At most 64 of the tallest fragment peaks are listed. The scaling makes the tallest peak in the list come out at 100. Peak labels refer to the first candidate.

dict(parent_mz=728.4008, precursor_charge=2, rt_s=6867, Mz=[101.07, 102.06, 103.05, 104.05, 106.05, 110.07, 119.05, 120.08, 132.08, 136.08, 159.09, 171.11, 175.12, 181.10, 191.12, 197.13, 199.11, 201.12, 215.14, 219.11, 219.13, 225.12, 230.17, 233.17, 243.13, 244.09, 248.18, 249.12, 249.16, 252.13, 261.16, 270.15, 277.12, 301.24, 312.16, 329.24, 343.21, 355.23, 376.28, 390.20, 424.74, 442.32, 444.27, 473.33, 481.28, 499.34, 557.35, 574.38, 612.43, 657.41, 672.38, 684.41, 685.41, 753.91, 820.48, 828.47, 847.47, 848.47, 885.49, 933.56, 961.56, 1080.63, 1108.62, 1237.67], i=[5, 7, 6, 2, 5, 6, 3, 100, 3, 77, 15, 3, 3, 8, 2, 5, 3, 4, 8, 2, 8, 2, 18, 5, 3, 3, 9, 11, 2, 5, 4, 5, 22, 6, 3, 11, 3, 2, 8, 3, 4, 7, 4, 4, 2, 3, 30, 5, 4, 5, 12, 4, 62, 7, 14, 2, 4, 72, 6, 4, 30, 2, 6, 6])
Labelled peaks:
- y(1) +S, 106.05
- y(2) +L, 219.13
- b(1) +[+229.1629]-V, 329.24
- b(2) +L, 442.32
- b(3) +D, 557.35
- b(4) +Q, 685.41
- b(5) +Y, 848.47
- b(6) +I, 961.56
- b(7) +F, 1108.62
- b(8) +E, 1237.67
- y(2)-H2O, 201.12
- a(1), 301.24
- a(4), 657.41
- a(5), 820.48
- a(6), 933.56
- a(7), 1080.63
- internal-EL-CO, 215.14
- internal-EL-H2O, 225.12
- internal-IF-CO, 233.17
- internal-EL, 243.13
- internal-DQ, 244.09
- internal-FE-CO, 249.12
- internal-IF, 261.16
- internal-FE, 277.12
- internal-IFE, 390.20
- imm. Q, 101.07
- imm. E, 102.06
- imm. F, 120.08
- imm. Y, 136.08
- intact tag, 230.17
First choice: [+229.1629]-VLDQYIFELS, almost certain
PTMs: a TMT 6/10/11-plex tag on the N-terminus
Formula: C66[13C]4H107N12[15N]O20
Calculated monoisotopic mass: 1454.7860 Da
Precursor error: +0.7 ppm
Intensity explained: 77%
Bonds covered: 9 of 9
Precursor neutral mass: 1454.787 Da
Termini: one end was not made by the enzyme

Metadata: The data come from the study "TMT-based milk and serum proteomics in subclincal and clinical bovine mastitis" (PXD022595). The sample material stems from Bos taurus. Experimental condition: material: serum. Proteolytic enzyme: trypsin. What were the spectra measured on? Q Exactive.